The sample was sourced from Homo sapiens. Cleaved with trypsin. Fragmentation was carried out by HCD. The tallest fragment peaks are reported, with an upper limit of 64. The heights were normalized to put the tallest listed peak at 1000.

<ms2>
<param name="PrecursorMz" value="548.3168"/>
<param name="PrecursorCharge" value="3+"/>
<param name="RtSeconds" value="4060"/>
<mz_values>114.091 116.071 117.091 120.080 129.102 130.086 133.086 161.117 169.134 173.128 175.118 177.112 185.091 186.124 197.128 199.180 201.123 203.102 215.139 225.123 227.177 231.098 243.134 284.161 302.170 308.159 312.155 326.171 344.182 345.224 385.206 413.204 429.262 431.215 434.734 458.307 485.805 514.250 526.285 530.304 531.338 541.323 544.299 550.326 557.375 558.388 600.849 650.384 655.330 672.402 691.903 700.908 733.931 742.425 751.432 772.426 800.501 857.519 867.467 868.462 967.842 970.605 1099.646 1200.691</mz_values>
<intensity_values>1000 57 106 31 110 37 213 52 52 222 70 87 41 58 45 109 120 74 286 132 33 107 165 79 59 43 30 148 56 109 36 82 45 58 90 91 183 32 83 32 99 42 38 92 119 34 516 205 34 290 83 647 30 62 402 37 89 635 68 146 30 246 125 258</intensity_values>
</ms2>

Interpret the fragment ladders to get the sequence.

Precursor: m/z 548.3168; charge: 3+; neutral mass: 1641.929 Da.

The y series is read from the C-terminus and starts from water plus a proton (19.018):
y1 175.118: +156.100 = R
y3 345.224: +170.106 = a mass that would fit A + V, or G + L/I
y4 458.307: +113.083 = L/I
y5 557.375: +99.068 = V
y6 672.402: +115.027 = D
y7 800.501: +128.099 = K
y8 857.519: +57.018 = G
y9 970.605: +113.086 = L/I
y10 1099.646: +129.041 = E
y11 1200.691: +101.045 = T
The whole peptide (MH+) lies 442.24 above the last y ion, matching a stretch that the mass alone does not identify

Starting from a proton (1.007), the b series reads from the N-terminus:
b2 243.134: +242.127 = a mass that would fit E + L/I, or K + N
b3 344.182: +101.048 = T
b5 544.299: +200.117 = a mass that would fit L/I + S, or T + V

Across the two ladders, b 344.182 to the complement of y 1200.691: 99.07 = V

These steps get as far as <242.127>TVTELGKDVL<170.106>R, leaving the gaps open. Mass does not tell L from I, so L stands for either.

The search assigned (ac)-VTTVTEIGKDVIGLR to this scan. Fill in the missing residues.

242.127 Da is (ac)-VT, whose residues add up to 242.127.
170.106 Da is GL, whose residues add up to 170.106.
The peptide's calculated mass is 1641.930 Da.

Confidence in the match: firm, 99%
Identified fragments: a1 114.091, int TV-CO 173.128, y1 175.118, int TT-H2O 185.091, int GK 186.124, int TV 201.123, int TT 203.102, a2 215.139, b2-H2O 225.123, int TE 231.098, b2 243.134, int TTV-H2O 284.161, int TTV 302.170, b3-H2O 326.171, b3 344.182, y3 345.224, int DVIG 385.206, y8^2 429.262, int TVTE 431.215, y4 458.307, y9^2 485.805, b5-H2O 526.285, y10-H2O^2 541.323, b5 544.299, y10^2 550.326, y5 557.375, y11^2 600.849, y12^2 650.384, b6-H2O 655.330, y6 672.402, y13-H2O^2 691.903, y13^2 700.908, y14-H2O^2 742.425, y14^2 751.432, y7 800.501, y8 857.519, y9 970.605, y10 1099.646, y11 1200.691